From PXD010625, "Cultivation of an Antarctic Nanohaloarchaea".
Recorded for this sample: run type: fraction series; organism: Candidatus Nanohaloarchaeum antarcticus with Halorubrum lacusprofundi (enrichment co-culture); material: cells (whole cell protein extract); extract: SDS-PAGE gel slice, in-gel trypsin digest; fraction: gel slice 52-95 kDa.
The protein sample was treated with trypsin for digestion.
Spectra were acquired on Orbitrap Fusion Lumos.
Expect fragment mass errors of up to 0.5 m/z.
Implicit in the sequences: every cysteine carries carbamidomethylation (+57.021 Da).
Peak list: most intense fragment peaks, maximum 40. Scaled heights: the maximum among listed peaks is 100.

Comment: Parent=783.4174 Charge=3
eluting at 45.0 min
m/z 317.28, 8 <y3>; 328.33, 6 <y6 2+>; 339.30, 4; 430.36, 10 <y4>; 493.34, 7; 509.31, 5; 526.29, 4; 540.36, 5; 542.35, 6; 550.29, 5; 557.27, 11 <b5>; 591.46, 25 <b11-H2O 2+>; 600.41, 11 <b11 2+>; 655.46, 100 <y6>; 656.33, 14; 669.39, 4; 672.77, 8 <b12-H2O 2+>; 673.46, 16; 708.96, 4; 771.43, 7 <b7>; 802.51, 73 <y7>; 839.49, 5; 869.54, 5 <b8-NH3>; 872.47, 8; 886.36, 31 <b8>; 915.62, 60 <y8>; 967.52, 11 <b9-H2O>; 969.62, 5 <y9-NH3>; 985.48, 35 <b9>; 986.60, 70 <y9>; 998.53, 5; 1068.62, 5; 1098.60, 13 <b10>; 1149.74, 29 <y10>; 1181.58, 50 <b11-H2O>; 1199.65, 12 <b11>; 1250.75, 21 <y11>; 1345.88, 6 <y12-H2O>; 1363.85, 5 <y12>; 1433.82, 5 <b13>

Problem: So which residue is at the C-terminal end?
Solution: Lysine [K].

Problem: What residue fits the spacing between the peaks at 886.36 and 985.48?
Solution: Difference 99.12, in line with valine (V) (residue mass 99.07).

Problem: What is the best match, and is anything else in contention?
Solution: LADQEVDDVLTYALFPQIGLK
ID confidence: 99%

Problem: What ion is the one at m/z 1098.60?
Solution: The ion b10 gives the peak at m/z 1098.60; it corresponds to the first 10 residues (LADQEVDDVL), charge 1+.

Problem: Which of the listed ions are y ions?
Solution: y3, y4, y6, y7, y8, y9, y10, y11 and y12.

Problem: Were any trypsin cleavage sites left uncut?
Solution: Missed cleavages: none.